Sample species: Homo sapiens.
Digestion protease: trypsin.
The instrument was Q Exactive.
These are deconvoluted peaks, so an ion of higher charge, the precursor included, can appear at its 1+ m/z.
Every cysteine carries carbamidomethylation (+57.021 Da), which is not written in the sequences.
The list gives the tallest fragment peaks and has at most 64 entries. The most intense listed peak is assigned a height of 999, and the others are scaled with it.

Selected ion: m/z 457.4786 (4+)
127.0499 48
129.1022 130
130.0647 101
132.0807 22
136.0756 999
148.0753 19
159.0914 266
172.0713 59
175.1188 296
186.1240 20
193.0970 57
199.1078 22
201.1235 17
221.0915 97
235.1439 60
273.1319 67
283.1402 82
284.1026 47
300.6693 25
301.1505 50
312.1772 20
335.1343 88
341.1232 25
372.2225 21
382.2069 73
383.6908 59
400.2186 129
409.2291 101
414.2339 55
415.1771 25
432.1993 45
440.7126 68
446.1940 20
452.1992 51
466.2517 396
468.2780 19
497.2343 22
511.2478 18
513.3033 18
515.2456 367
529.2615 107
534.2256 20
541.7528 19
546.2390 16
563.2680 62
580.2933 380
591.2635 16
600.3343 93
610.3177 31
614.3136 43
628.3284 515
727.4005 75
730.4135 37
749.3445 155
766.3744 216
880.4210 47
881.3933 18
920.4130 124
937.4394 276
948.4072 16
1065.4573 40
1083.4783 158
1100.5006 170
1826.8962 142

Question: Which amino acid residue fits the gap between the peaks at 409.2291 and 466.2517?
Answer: The residue matching the gap of 57.0226 is glycine (G), residue mass 57.0215.

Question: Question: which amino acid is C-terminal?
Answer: Arginine (R)

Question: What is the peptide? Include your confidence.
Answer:
1. DGKVDIVYGNWNGPHR, 99%

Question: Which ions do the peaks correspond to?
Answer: 136.0756 [immonium Y] | 159.0914 [immonium W] | 172.0713 [internal GN] | 175.1188 [y1] | 186.1240 [internal GK] | 193.0970 [internal YG-28] | 221.0915 [internal YG] | 283.1402 [b3-18] | 301.1505 [b3] | 312.1772 [y2] | 335.1343 [internal YGN] | 372.2225 [a4] | 382.2069 [b4-18] | 383.6908 [y6^2+] | 400.2186 [b4] | 409.2291 [y3] | 432.1993 [y7-17^2+] | 440.7126 [y7^2+] | 466.2517 [y4] | 497.2343 [b5-18] | 515.2456 [b5] | 563.2680 [y5-17] | 580.2933 [y5] | 600.3343 [a6] | 610.3177 [b6-18] | 628.3284 [b6] | 727.4005 [b7] | 749.3445 [y6-17] | 766.3744 [y6] | 880.4210 [y7] | 920.4130 [y8-17] | 937.4394 [y8] | 1083.4783 [y9-17] | 1100.5006 [y9] | 1826.8962 [prec]

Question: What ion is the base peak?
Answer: What appears at m/z 136.0756 is immonium Y, namely the immonium ion of tyrosine.

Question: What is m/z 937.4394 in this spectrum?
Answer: The peak at m/z 937.4394 is assigned to y8, which represents the last 8 residues (GNWNGPHR), charge 1+.